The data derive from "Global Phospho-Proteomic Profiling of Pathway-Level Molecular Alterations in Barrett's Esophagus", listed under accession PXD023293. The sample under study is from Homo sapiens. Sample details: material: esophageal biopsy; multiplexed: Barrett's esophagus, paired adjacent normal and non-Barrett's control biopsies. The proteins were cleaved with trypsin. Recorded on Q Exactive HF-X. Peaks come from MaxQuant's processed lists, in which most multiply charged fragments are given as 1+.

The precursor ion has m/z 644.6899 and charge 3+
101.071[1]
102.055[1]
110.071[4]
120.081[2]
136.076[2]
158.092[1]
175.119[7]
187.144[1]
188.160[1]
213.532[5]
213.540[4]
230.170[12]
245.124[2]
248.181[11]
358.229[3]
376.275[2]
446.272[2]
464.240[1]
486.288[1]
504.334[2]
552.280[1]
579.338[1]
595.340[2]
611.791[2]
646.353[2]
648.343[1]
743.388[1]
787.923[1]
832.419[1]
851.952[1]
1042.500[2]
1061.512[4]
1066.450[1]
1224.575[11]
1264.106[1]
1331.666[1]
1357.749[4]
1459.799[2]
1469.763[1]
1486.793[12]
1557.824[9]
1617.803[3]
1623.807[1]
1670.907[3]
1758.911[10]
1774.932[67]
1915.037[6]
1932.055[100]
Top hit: (tmt)-QQQEK(tmt)GEAEALSR
Probability correct: 0.99
Formula: C75[13C]8H140N22[15N]2O28
Calculated mass: 1931.0478 Da
Bond coverage: 11 of 12
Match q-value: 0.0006
From protein: Partner of Y14 and mago (PYM1, Q9BRP8)
Residues the ladder does not order: Q3-E4
What each peak is:
101.071	immonium Q
102.055	immonium E
158.092	y1-NH3
175.119	y1
230.170	whole tag
245.124	y2-NH3
358.229	b1
446.272	y4
486.288	b2
579.338	b6^2
595.340	y9^2
646.353	y6
743.388	b4
787.923	y12^2
832.419	y8
1357.749	b8
1469.763	b9-NH3
1486.793	b9
1557.824	b10
1670.907	b11
1932.055	prec